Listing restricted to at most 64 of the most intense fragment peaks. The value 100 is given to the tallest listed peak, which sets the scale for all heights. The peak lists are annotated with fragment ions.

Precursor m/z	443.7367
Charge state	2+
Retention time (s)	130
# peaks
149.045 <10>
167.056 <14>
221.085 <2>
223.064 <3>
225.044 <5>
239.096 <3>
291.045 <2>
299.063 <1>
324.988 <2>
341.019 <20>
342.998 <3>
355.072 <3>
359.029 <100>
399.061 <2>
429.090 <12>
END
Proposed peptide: PQSDKPSK (confidence 40%)
Observed mass: 885.459 Da

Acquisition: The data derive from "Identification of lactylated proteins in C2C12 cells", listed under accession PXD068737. The sample was obtained from Mus musculus. Recorded for this sample: strain: C2C12; material: cells; treatment: lactate; dose: 50 mM; extract: anti-lactyl-lysine immunoprecipitation. Proteins were cut into peptides with trypsin. The spectra come from Orbitrap Exploris 480, and fragmentation was by HCD.